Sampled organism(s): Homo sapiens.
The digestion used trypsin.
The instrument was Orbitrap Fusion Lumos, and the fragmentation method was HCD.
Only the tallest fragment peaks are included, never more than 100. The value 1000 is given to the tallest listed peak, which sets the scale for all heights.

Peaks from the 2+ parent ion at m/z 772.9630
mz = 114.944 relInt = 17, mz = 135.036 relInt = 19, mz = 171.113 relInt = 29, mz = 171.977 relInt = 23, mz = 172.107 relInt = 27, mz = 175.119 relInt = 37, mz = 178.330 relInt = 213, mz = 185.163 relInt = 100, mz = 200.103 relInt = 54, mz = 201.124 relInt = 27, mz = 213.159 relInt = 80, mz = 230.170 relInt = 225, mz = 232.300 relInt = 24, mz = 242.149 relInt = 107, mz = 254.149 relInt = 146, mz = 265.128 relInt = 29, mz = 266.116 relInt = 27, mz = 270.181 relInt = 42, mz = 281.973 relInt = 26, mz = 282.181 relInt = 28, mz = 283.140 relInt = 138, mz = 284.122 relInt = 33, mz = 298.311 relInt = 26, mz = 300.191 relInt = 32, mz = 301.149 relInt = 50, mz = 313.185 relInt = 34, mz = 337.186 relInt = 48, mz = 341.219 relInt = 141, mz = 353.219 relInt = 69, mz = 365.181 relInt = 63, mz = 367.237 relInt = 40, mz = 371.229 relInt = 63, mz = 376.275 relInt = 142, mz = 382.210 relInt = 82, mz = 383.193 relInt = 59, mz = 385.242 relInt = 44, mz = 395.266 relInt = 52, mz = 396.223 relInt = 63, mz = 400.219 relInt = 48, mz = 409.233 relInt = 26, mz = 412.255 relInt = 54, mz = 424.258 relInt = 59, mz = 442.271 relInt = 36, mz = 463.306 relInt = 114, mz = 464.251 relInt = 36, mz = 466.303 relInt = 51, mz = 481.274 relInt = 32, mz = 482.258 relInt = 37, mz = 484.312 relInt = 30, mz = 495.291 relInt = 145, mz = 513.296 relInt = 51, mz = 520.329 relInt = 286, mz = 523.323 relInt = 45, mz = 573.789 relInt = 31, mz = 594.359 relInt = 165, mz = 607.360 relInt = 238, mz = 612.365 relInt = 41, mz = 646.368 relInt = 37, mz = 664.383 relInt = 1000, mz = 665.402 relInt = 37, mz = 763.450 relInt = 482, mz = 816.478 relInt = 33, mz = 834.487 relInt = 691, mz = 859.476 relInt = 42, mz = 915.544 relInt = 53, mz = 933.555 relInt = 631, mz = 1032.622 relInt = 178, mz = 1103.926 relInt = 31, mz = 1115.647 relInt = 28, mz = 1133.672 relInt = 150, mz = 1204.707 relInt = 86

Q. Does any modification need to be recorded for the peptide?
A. Affirmative: a TMT 6/10/11-plex tag on K14.

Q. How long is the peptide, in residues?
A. Length: 14 residues.

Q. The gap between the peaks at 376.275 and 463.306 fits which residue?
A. For a gap of 87.031, the match is serine (S), with residue mass 87.032.

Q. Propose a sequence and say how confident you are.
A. {"VLQATVVAVGSGSK[TMT6plex]": 0.99}

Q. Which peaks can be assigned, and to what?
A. 664.38: y5, 834.49: y7, 933.56: y8, 763.45: y6, 520.33: y3, 607.36: y4, 230.17: cleaved tag, 1032.62: y9, 594.36: b6-18, 1133.67: y10, 495.29: b5-18, 376.28: y1, 341.22: b3, 283.14: int QAT-18, 463.31: y2, 242.15: int LQ, 185.16: a2, 1204.71: y11, 213.16: b2, 371.23: int ATVV, 412.26: b4, 200.10: int QA, 915.54: y8-18, 301.15: int QAT, 400.22: int QATV, 270.18: int VVA, 612.37: b6, 646.37: y5-18, 313.19: int LQA, 816.48: y7-18, 300.19: int TVV, 171.11: int VA, 282.18: int TVV-18, 201.12: int TV, 172.11: int QA-28, 409.23: y7-17^2+

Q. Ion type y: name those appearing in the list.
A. y1, y2, y3, y4, y5, y6, y7, y8, y9, y10 and y11.

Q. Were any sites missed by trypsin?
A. No missed sites.

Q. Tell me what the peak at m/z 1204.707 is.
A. m/z: 1204.707 | Ion: y11 | Description: the last 11 residues (ATVVAVGSGSK), charge 1+